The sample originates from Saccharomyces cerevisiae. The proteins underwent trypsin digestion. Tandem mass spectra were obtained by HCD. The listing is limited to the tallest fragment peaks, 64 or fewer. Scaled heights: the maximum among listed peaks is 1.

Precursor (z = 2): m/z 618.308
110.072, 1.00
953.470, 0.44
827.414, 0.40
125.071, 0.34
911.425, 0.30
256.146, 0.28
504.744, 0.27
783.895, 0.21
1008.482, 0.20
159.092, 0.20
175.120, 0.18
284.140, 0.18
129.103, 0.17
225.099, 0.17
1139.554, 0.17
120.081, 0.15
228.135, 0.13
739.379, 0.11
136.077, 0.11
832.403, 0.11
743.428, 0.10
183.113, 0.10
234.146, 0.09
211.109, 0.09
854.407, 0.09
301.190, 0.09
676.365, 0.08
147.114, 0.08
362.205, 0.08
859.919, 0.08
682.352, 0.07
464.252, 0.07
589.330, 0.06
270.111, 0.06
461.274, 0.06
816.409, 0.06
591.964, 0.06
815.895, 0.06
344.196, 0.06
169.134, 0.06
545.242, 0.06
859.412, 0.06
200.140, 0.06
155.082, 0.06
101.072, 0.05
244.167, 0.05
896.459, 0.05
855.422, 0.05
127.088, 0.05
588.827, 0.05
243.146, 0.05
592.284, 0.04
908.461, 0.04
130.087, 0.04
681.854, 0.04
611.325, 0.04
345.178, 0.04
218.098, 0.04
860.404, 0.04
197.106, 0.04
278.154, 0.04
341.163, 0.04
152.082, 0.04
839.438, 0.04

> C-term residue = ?
Lysine [K].

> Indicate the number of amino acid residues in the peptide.
The peptide is 12 residues long.

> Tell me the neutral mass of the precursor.
1234.601 Da, found by subtracting 1.00728 from the m/z and multiplying the difference by 2.

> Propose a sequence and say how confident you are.
LNPGDGAFYGPK, probability 99%

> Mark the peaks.
120.081 imm. F, 129.103 y1-H2O, 130.087 y1-NH3, 136.077 imm. Y, 147.114 y1, 200.140 a2, 211.109 b2-NH3, 228.135 b2, 244.167 y2, 270.111 int PGD, 301.190 y3, 464.252 y4, 504.744 y10++, 611.325 y5, 682.352 y6, 739.379 y7, 854.407 y8, 911.425 y9, 1008.482 y10

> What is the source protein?
Threonine--tRNA ligase, mitochondrial (MST1, P07236), residues 262 to 273.

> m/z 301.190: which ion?
Peak m/z 301.190 -> y3: the last 3 residues (GPK), charge 1+.